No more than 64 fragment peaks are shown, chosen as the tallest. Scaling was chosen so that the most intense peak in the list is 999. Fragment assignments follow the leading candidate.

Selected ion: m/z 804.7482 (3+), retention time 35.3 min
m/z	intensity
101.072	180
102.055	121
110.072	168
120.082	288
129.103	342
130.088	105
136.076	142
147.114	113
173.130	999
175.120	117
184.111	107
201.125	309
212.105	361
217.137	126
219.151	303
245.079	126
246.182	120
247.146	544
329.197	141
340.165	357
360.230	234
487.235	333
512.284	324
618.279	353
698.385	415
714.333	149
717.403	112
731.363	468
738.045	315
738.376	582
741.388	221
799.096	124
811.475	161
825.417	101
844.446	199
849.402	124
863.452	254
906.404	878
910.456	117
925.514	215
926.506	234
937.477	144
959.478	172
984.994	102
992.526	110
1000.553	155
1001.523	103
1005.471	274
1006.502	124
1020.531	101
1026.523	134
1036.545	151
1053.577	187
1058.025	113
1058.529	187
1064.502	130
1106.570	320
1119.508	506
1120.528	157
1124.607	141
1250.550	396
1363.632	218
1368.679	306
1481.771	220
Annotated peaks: 101.072 is imm. Q | 102.055 is imm. E | 110.072 is imm. H | 120.082 is imm. F | 129.103 is y1-H2O | 130.088 is y1-NH3 | 147.114 is y1 | 173.130 is a2 | 201.125 is b2 | 246.182 is y2 | 340.165 is int(PNQ) | 487.235 is int(PNQF) | 512.284 is y4 | 698.385 is y6 | 731.363 is int(PNQFMI) | 738.045 is y19^3+ | 738.376 is y19^3+ 13C | 741.388 is y13^2+ | 811.475 is y7 | 863.452 is y15^2+ | 925.514 is y8 | 1036.545 is y9-NH3 | 1053.577 is y9 | 1058.025 is y18^2+ | 1058.529 is y18^2+ 13C | 1106.570 is y19^2+ | 1124.607 is y10 | 1368.679 is y12 | 1481.771 is y13
Interpretation: SIPNQFMIIDEAQNLSVHEVK 0.99
Formula: C106H170N28O34S | Calculated mass: 2411.2155 Da | Precursor mass error: +3.0 ppm | Explained intensity: 52% | Bonds covered: 13 of 20 | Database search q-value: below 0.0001 | Precursor neutral mass: 2411.223 Da | Order taken from the database: S1-I2, N4-F6, M7-I8, D10-E11, S16-V17, H18-E19
Further peaks fit a co-eluting peptide: FVLMNVGDFEEGPR [z=2] - 175.120 is y1 | 247.146 is b2 | 329.197 is y3 | 360.230 is b3 | 906.404 is y8 | 1005.471 is y9 | 1119.508 is y10 | 1250.550 is y11 | 1363.632 is y12

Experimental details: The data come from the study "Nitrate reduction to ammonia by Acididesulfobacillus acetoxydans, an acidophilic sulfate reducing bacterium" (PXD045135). Derived from Acididesulfobacillus acetoxydans. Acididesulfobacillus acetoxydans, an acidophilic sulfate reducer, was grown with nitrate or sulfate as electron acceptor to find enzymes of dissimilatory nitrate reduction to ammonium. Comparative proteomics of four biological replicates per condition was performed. Conditions of this sample: strain: DSM 29876; material: cells; medium: anoxic basal medium with glycerol and yeast extract; time: mid-exponential phase; treatment: nitrate as electron acceptor (20 mM nitrate). Digestion: trypsin. Run on Orbitrap Exploris 480, fragmented with HCD.